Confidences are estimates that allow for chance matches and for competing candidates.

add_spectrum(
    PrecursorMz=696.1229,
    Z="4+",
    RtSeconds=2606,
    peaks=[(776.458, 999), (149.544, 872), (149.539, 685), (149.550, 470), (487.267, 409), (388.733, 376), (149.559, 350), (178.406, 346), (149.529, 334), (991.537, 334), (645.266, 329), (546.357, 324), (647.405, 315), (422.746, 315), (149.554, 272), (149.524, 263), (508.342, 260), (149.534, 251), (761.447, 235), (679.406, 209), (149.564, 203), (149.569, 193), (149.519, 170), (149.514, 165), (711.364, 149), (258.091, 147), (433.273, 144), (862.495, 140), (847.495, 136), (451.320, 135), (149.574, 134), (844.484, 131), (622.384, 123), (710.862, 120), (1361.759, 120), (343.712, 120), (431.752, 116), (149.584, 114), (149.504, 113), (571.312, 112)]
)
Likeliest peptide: (tmtpro)-GALTGGTEVSALPC(cam)TTNAPGNGK(tmtpro)
Assignment confidence: 99%
Lower-ranked matches: none found
Modified residues: a TMTpro tag on the N-terminus, carbamidomethylation on C14 and a TMTpro tag on K23; Molecular formula: C105[13C]14H199N29[15N]4O40S; Monoisotopic mass: 2780.4624 Da; Bonds covered: 13 of 22; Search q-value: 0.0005; Precursor neutral mass: 2780.462 Da; Order not shown by the fragments: G1-A2, V9-L12, P13-N17
Marked peaks:
y5^2+ 388.733
b2 433.273
y1 451.320
y2 508.342
b3 546.357
y3 622.384
int(PC(cam)TTNA) 645.266
b4 647.405
y4 679.406
y11^2+ 710.862
y11^2+ iso1 711.364
b6 761.447
y5 776.458
b7-18 844.484
y6 847.495
b7 862.495
b8 991.537
b12 1361.759

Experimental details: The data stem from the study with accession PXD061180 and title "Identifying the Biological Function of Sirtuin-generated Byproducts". Sampled organism(s): Homo sapiens. The sample: strain: HCT116; material: cell lysate; extract: soluble fraction after 48-58 °C heat gradient; multiplexed treatments: water control, O-acetyl-ADP-ribose, ADP-ribose, nicotinamide, NAD, AMP (1 mM each). The enzyme used for digestion was trypsin. Instrument: Orbitrap Fusion Lumos (fragmentation by HCD).